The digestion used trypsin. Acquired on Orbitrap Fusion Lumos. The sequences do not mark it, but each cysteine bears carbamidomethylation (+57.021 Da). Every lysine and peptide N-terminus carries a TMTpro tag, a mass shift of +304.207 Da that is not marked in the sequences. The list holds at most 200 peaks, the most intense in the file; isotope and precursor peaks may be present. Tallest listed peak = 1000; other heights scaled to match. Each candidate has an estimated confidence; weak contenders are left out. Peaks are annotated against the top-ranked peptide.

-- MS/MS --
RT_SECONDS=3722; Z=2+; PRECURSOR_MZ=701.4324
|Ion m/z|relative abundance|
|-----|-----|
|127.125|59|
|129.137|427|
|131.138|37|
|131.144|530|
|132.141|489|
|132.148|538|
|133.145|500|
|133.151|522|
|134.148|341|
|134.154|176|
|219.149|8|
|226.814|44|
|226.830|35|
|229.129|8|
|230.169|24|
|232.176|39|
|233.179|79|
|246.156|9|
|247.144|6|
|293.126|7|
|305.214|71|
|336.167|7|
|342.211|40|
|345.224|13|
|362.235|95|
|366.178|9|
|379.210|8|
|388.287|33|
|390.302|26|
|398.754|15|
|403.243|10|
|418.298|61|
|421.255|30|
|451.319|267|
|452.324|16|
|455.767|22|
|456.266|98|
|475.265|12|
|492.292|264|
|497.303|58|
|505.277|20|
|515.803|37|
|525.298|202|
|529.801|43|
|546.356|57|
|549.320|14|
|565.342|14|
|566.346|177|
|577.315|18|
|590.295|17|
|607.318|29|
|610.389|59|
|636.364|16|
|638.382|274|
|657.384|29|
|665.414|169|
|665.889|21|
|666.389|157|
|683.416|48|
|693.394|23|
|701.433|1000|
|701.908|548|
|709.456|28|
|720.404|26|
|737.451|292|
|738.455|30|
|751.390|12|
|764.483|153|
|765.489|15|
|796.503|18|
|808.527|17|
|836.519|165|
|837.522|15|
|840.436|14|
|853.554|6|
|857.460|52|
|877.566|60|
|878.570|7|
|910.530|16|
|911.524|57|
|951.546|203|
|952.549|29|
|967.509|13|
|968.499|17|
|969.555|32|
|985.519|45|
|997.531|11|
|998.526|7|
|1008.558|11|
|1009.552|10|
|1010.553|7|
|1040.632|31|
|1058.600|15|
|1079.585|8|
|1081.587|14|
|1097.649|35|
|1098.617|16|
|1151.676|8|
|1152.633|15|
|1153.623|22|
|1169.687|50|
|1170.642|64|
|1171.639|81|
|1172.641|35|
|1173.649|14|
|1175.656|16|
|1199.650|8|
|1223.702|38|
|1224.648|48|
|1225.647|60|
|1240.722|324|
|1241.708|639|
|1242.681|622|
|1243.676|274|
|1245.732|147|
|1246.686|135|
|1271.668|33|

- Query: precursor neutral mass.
  The calculation (m/z − 1.00728) × 2 returns 1400.850 Da.

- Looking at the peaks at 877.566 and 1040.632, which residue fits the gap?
  The interval measures 163.066 and matches tyrosine (Y), residue mass 163.063.

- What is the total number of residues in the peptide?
  Number of residues: 7.

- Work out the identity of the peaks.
  reporter (127.125), reporter (129.137), reporter (131.138), reporter (131.144), reporter (132.141), reporter (132.148), reporter (133.145), reporter (133.151), reporter (134.148), reporter (134.154), whole tag (305.214), b1 (362.235), y1 (451.319), y1 isotope (452.324), a2 (497.303), b2 (525.298), y2-NH3 (549.320), y2 (566.346), a3 (610.389), b3 (638.382), y3 (665.414), precursor(2+) (701.433), a4 (709.456), b4 (737.451), b4 isotope (738.455), y4 (764.483), y4 isotope (765.489), a5 (808.527), b5 (836.519), b5 isotope (837.522), y5 (877.566), y5 isotope (878.570), b6 (951.546), b6 isotope (952.549), y6 (1040.632)

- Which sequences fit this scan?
  GYIVVDK
Confidence in the match: 0.99
Competing matches: none close
Looks chimeric with: LQHIDFVRA (2+, m/z 701.91): y2 (246.156), y3 (345.224), y4 (492.292), b2 (546.356), y5 (607.318), b3 (683.416), y6 (720.404), b4 (796.503), y7 (857.460), b5 (911.524), y8 (985.519), b6 (1058.600)